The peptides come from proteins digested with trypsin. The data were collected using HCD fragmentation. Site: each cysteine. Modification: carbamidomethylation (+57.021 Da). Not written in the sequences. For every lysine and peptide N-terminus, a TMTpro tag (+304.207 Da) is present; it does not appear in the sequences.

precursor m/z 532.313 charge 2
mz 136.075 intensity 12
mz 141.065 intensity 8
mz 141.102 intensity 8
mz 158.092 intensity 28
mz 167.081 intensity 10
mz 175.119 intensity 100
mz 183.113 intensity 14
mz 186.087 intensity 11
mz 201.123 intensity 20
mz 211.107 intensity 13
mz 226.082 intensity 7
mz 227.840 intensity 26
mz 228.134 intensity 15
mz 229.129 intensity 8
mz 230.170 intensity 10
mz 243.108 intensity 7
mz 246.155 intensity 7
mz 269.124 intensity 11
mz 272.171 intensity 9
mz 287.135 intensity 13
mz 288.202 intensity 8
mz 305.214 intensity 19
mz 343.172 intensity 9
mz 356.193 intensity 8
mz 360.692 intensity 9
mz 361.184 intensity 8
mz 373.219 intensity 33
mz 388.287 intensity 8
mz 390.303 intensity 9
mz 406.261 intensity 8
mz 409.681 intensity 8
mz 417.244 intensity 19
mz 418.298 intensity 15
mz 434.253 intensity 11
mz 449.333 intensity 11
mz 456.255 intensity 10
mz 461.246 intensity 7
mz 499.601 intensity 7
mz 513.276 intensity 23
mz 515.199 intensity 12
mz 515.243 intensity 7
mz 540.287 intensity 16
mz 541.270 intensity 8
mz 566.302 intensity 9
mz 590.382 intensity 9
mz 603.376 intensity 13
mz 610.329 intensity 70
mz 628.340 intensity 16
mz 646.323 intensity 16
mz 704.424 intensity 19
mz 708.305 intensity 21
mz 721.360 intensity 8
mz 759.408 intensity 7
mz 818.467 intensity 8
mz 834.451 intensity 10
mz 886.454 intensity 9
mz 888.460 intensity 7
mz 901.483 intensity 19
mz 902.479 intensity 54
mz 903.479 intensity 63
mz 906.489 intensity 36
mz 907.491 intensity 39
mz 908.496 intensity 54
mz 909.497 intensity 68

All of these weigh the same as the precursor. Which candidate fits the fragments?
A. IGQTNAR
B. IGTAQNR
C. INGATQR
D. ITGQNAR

Choice A (IGQTNAR).

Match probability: 99%
Peak assignments: {"y1": 175.12, "y2": 246.16, "y4": 461.25, "y6": 646.32, "b1": 418.30, "b3": 603.38, "b4": 704.42, "b5": 818.47, "y1-NH3": 158.09, "y2-NH3": 229.13, "y3-NH3": 343.17, "a1": 390.30, "GQT-H2O internal": 269.12, "GQT internal": 287.14, "intact tag": 305.21}